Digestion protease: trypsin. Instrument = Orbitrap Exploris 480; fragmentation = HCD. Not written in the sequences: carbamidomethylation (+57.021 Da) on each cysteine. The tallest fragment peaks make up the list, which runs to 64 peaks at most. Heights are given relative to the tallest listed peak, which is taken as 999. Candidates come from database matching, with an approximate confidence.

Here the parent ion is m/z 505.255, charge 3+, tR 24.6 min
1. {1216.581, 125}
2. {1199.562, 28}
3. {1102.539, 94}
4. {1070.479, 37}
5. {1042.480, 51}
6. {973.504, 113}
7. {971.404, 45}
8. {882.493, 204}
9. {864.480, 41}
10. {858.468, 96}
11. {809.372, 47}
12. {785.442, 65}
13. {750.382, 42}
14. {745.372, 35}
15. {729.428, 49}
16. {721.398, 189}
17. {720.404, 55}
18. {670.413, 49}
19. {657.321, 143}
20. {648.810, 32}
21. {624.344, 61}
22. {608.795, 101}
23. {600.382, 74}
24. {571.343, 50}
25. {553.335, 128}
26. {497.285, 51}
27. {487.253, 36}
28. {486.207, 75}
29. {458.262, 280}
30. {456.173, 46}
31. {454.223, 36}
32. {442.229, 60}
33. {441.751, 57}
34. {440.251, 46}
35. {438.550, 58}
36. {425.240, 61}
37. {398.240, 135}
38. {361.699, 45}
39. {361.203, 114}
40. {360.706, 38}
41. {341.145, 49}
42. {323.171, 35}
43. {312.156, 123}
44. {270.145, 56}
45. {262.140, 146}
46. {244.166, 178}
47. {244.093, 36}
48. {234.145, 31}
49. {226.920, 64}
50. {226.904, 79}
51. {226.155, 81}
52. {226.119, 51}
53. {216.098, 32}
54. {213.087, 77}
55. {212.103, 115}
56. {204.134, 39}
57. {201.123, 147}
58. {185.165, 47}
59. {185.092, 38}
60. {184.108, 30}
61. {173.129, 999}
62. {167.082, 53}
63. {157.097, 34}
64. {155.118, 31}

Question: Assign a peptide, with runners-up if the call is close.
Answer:
#1 TVPNEDEQ[+0.9840]TRVPK (99%)

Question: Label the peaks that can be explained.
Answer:
ion	m/z
a2	173.129
y2	244.166
b2	201.123
y11(2+)	657.321
y10	1216.581
y8	973.504
y10(2+)	608.795
y7	858.468
y9	1102.539
y2-18	226.155
y5	600.382
y11(3+)	438.550
int(PNE)	341.145
y6	729.428
int(PNED)	456.173
y8(2+)	487.253
y11-17(2+)	648.810
y10-17	1199.562